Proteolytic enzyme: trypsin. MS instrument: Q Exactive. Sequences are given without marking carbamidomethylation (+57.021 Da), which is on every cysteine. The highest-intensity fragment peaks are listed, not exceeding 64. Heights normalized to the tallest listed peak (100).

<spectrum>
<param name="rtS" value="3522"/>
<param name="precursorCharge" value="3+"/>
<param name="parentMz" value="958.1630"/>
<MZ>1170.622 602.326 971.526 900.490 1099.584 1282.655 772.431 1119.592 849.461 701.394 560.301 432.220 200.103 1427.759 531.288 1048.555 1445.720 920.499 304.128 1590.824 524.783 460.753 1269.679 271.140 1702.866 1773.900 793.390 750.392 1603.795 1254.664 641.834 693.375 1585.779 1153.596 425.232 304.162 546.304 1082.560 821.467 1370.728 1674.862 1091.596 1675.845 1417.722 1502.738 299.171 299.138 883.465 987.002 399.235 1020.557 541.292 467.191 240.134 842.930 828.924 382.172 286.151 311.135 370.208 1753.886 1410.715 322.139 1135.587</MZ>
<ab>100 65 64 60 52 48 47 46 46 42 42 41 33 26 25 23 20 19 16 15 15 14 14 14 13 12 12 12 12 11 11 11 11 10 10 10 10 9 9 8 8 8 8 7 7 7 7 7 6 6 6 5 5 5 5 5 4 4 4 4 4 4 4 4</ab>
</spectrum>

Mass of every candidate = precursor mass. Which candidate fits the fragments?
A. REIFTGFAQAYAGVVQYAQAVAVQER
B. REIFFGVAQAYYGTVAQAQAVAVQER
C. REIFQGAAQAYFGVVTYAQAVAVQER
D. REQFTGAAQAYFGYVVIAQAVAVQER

Answer: B

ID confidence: 99%
Identified fragments: y11 = 1170.62, y5 = 602.33, y9 = 971.53, y8 = 900.49, y10 = 1099.58, b11 = 1282.66, y7 = 772.43, b10 = 1119.59, b7 = 849.46, y6 = 701.39, b10(2+) = 560.30, y3 = 432.22, internal AQ = 200.10, y14 = 1427.76, y4 = 531.29, b9 = 1048.56, b12 = 1445.72, b8 = 920.50, internal YGT-H2O = 304.13, y15 = 1590.82, b9(2+) = 524.78, b8(2+) = 460.75, internal AQA = 271.14, b15 = 1702.87, b16 = 1773.90, b14-H2O(2+) = 793.39, b6 = 750.39, b14 = 1603.80, a11 = 1254.66, b11(2+) = 641.83, b5 = 693.38, b14-H2O = 1585.78, y11-NH3 = 1153.60, b7(2+) = 425.23, y2 = 304.16, b4 = 546.30, y10-NH3 = 1082.56, a7 = 821.47, y13 = 1370.73, a15 = 1674.86, a10 = 1091.60, a12 = 1417.72, b13 = 1502.74, internal VAQ = 299.17, y8-NH3 = 883.47, b18(2+) = 987.00, b3 = 399.24, a9 = 1020.56, y10-H2O(2+) = 541.29, b15-H2O(2+) = 842.93, b2 = 286.15, internal VAQA = 370.21, y16 = 1753.89, internal YGT = 322.14